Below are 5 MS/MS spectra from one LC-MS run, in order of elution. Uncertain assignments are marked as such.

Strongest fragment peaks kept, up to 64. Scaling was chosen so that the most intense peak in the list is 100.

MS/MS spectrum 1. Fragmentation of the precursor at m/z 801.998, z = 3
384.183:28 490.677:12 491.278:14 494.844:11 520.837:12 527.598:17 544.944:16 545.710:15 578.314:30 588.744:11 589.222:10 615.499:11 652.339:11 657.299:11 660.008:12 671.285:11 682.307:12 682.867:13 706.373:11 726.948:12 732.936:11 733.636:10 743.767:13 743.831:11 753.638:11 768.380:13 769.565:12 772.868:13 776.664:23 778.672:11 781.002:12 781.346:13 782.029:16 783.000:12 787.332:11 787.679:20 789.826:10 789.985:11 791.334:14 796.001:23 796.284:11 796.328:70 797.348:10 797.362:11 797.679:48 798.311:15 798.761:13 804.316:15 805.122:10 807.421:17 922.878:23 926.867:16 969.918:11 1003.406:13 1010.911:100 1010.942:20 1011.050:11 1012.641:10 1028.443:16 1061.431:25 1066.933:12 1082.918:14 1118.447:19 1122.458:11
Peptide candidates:
- APNTPASGANGDGSM[Oxidation]SQTQSGSTVK and a calcium ion in place of two protons (+37.947 Da), position not fixed by the fragments, probability 40%
- something unlisted, probability 60%
Annotation: b4 (384.183), y5 (491.278), y6 (578.314), y13^2+ (657.299), y7 (706.373), p-H2O^3+ (796.001), p-NH3^3+ (796.328), y8 (807.421), y19^2+ (926.867), y21^2+ (1010.911), y22^2+ (1061.431), y23^2+ (1118.447)

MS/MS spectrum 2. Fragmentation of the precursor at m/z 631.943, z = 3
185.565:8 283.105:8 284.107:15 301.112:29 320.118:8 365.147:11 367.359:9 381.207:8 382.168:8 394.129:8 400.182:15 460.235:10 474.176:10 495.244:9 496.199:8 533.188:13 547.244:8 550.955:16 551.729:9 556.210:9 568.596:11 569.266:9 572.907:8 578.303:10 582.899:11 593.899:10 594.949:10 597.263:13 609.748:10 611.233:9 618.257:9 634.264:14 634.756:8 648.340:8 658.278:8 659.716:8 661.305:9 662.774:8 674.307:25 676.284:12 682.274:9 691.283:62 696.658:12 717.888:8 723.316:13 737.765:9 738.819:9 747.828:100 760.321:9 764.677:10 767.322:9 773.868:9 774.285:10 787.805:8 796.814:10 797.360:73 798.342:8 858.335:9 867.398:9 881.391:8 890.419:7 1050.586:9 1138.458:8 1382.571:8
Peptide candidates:
- DGQVINETSQH[Carbamidomethyl]HDDLE, probability 15%
- DGQVINETSQHH[Carbamidomethyl]DDLE, probability 10%
- something unlisted, probability 75%
Annotation for the first candidate: b3-H2O (283.105), b3 (301.112), b4-H2O (382.168), b4 (400.182), y10^2+ (634.264), y11-H2O^2+ (682.274), y11^2+ (691.283), y12-H2O^2+ (738.819), y12^2+ (747.828), y13^2+ (797.360), y15-NH3^2+ (881.391), y9 (1138.458)

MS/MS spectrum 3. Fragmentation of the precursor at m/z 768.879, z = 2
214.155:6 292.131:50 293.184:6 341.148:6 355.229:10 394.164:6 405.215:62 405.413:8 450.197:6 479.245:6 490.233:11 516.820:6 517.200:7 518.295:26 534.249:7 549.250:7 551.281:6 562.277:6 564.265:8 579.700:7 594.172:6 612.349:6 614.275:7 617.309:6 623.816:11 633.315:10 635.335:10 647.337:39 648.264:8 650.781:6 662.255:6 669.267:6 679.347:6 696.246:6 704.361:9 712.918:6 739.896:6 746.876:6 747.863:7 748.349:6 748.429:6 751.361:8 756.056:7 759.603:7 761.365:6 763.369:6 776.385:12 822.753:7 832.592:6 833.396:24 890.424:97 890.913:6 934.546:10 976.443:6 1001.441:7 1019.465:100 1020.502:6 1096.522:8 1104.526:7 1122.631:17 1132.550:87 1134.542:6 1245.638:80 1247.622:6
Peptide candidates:
- YQLLEGGEEETLR, probability 99%
Specificity: one end was not made by the enzyme
Annotation: b2 (292.131), b3 (405.215), b4 (518.295), b5 (647.337), b6 (704.361), y6 (776.385), y7 (833.396), b8 (890.424), b9-H2O (1001.441), b9 (1019.465), y10 (1132.550), y11 (1245.638)

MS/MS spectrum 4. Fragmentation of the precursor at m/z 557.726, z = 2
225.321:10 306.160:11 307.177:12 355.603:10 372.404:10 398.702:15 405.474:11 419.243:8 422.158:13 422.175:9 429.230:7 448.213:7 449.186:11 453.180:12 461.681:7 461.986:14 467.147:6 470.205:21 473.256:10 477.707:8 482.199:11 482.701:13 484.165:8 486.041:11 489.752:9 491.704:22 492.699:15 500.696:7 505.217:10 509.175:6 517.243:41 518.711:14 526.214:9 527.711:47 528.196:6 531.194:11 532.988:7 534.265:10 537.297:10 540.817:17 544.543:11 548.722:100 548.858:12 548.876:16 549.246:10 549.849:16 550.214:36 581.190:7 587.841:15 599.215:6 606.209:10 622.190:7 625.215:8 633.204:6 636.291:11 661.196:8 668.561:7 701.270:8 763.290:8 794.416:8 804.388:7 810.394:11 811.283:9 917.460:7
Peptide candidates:
- DNLAEDIMR, carrying a calcium ion in place of two protons (+37.947 Da) at an undetermined site, probability 90%
Annotation: y2 (306.160), y3 (419.243), internal LAE[Cation:Ca]D (467.147), y8-NH3^2+ (491.704), y4-NH3 (517.243), y4 (534.265), p-H2O^2+ (548.722), b5 (581.190), y5 (701.270)

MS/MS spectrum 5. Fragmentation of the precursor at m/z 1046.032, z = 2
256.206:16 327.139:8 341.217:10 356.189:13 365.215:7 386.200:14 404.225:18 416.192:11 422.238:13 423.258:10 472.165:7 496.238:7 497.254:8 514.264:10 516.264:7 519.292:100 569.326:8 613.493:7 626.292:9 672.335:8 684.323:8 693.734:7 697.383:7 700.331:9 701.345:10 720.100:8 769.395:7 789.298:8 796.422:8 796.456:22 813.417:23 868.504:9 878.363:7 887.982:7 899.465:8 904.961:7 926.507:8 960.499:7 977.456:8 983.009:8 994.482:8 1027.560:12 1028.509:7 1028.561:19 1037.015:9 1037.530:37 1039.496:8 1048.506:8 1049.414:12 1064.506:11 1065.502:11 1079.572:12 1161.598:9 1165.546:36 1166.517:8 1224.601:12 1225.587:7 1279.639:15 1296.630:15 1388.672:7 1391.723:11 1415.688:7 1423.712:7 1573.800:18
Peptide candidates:
- [Carbamidomethyl]-IIGLDQVAGM[Oxidation]SETALPGAFK, probability 40%
- something unlisted, probability 60%
Annotation: a2 (256.206), b3 (341.217), internal QVAG (356.189), y3 (365.215), y4-H2O (404.225), y4 (422.238), y5 (519.292), b5 (569.326), b6 (697.383), b7 (796.456), p-NH3^2+ (1037.530), y12 (1224.601), b13 (1388.672)

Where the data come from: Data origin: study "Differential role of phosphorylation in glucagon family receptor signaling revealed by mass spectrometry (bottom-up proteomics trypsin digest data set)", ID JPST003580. The biological source of the sample is Homo sapiens. The proteins were cleaved with trypsin.